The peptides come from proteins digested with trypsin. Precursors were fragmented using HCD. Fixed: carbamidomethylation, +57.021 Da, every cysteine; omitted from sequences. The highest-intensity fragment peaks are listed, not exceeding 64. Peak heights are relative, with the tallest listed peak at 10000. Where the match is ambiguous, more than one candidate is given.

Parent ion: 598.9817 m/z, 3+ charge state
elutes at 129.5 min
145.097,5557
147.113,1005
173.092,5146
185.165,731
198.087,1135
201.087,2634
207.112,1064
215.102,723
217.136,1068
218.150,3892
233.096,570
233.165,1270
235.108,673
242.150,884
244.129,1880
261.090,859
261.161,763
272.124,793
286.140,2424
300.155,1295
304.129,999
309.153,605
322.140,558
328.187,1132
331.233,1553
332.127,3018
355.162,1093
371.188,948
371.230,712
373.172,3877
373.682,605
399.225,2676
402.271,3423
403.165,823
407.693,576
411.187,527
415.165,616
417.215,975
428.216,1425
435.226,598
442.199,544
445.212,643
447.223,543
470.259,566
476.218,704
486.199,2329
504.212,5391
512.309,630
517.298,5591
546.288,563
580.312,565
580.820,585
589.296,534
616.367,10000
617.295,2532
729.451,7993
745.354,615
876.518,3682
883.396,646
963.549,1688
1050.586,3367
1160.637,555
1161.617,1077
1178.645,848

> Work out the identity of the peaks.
{"y1 +K": 147.11, "y2 +A": 218.15, "y3 +I": 331.23, "y4 +A": 402.27, "y5 +D": 517.30, "y6 +V": 616.37, "y7 +L": 729.45, "y8 +F": 876.52, "y9 +S": 963.55, "y10 +S": 1050.59, "y11 +Q": 1178.65, "b2 +TA": 173.09, "b3 +A": 244.13, "b4 +E": 373.17, "b5 +M": 504.21, "b6 +I": 617.30, "b7 +Q": 745.35, "y11-H2O": 1160.64, "y11-NH3": 1161.62, "y11-H2O 2+": 580.82, "b4-H2O": 355.16, "b5-H2O": 486.20, "a2": 145.10, "a5": 476.22, "internal AE": 201.09, "internal SF-CO": 207.11, "internal VD": 215.10, "internal EM-CO": 233.10, "internal FL-CO": 233.17, "internal SF": 235.11, "internal IQ": 242.15, "internal EM": 261.09, "internal FL": 261.16, "internal AAE": 272.12, "internal VDA": 286.14, "internal DAI": 300.16, "internal SSF-H2O": 304.13, "internal SSF": 322.14, "internal LVD": 328.19, "internal AEM": 332.13, "internal LVDA": 399.23, "internal AAEM": 403.17, "internal SSFL": 435.23, "internal AEMI": 445.21}

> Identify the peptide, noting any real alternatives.
TAAEMIQSSFLVDAIAK (near certain)

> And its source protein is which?
Trigger factor (tig, Q6MH01, Bdellovibrio bacteriovorus), residues 347 to 363.

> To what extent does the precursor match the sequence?
The error is 0.0 ppm, given a calculated m/z of 598.9817.

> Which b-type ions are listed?
b2, b3, b4, b5, b6 and b7.

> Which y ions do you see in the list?
y1, y2, y3, y4, y5, y6, y7, y8, y9, y10 and y11.